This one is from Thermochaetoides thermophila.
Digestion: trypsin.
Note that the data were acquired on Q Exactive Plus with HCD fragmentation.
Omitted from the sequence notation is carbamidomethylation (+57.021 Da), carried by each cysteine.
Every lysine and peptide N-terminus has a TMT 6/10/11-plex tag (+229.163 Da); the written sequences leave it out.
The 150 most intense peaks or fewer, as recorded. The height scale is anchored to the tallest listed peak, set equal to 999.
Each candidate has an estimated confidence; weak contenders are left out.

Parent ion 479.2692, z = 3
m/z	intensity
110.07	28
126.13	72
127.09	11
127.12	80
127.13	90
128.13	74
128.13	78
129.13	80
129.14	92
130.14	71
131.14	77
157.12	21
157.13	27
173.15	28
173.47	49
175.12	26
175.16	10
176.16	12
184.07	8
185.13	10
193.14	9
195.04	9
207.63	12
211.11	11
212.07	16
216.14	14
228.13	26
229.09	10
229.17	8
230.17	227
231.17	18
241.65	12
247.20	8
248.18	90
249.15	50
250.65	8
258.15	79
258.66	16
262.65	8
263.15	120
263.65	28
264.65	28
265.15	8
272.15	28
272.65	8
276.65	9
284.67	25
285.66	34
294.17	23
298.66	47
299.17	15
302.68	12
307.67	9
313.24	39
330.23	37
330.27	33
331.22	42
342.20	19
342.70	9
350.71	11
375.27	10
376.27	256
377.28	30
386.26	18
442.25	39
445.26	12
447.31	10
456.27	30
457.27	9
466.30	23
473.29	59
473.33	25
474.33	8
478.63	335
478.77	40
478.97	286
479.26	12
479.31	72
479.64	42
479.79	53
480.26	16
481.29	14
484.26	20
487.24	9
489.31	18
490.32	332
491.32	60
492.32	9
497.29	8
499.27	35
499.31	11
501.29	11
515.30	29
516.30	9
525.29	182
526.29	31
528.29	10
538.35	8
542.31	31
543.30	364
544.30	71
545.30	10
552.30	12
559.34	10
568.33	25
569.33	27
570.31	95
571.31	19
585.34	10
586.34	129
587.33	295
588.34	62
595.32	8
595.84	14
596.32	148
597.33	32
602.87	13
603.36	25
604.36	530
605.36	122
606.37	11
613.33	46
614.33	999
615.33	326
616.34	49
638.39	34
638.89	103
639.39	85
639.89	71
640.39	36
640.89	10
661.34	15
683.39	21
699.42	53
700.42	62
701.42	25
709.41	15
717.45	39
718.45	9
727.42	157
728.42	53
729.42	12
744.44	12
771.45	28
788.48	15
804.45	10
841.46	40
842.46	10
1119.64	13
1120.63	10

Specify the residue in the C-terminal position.
K = lysine.

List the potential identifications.
AAEM[Oxidation]ALNNK
P(correct): 0.99
Competing matches: none in contention

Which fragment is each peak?
y1 = 376.27, y2 = 490.32, y3 = 604.36, y3++ = 302.68, y4 = 717.45, y5 = 788.48, b3 = 501.29, y3-NH3 = 587.33, y3-NH3++ = 294.17, y4-NH3 = 700.42, y4-NH3++ = 350.71, y5-NH3 = 771.45, a3 = 473.29, intact tag = 230.17, reporter ion = 126.13, reporter ion = 127.12, reporter ion = 127.13, reporter ion = 128.13, reporter ion = 128.13, reporter ion = 129.13, reporter ion = 129.14, reporter ion = 130.14, reporter ion = 131.14, intact tag isotope = 231.17, y1 isotope = 377.28, y2 isotope = 491.32, y2 2nd isotope = 492.32, y3-NH3 isotope = 588.34, y3 isotope = 605.36, y3 2nd isotope = 606.37, y4-NH3 isotope = 701.42, y4 isotope = 718.45

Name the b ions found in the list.
b3.

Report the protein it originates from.
Ribonuclease III-like protein (CTHT_0005990, G0RYA4, Chaetomium thermophilum), residues 350 to 358.